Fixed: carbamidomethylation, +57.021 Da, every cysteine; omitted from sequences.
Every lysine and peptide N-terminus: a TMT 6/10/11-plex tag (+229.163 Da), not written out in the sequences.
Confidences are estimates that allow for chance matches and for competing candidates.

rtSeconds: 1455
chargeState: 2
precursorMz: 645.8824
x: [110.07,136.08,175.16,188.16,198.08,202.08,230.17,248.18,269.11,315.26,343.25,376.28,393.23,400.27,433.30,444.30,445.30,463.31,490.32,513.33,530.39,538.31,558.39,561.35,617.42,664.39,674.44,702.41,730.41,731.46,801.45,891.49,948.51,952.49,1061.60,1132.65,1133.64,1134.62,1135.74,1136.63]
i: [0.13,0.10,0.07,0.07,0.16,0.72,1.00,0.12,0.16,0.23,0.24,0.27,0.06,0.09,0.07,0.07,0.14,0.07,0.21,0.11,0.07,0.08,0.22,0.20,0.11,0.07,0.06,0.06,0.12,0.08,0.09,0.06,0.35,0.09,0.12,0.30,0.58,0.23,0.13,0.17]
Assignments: 230.17 [tag ion]; 948.51 [y8]; 376.28 [y1]; 343.25 [b1]; 315.26 [a1]; 490.32 [y3]; 561.35 [y4]; 730.41 [b5]; 400.27 [b2]; 801.45 [b6]; 731.46 [y6]; 433.30 [y2]; 702.41 [a5]; 891.49 [y7]; 674.44 [y5]
Interpretation: IGCGLAGGK
Chance of being right: 99%
Modified residues: only the fixed ones
Calculated mass: 1289.7531 Da
Matched intensity: 43%
Neutral mass: 1289.750 Da
Stretches of unproven order: none

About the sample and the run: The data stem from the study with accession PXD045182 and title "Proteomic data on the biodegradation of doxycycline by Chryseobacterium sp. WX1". Sample origin: Chryseobacterium sp. P567. Protein cleavage by trypsin. The measurements used Orbitrap Exploris 480 as the mass spectrometer and HCD for fragmentation.